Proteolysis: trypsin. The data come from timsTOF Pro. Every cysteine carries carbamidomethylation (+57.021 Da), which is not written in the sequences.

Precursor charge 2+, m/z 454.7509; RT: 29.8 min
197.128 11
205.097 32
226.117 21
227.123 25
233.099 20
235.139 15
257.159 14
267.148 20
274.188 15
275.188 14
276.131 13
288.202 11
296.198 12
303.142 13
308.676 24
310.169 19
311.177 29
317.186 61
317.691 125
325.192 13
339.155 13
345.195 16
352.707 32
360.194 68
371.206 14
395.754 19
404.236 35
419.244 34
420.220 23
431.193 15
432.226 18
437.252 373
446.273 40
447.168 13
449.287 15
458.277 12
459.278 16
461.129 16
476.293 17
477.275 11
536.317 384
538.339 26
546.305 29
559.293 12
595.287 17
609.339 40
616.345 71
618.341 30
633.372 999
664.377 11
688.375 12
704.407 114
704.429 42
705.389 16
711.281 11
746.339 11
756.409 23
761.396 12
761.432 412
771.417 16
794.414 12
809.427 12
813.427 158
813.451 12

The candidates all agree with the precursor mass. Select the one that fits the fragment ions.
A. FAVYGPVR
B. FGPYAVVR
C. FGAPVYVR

C = FGAPVYVR.

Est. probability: 0.99
Fragment matches: internal PV at 197.128 | b2 at 205.097 | internal GAP at 226.117 | y2-NH3 at 257.159 | y2 at 274.188 | b3 at 276.131 | y5-NH3 2+ at 308.676 | y5 2+ at 317.186 | y6 2+ at 352.707 | y3-NH3 at 420.220 | y3 at 437.252 | y4 at 536.317 | y5-NH3 at 616.345 | y5 at 633.372 | y6 at 704.407 | y7 at 761.432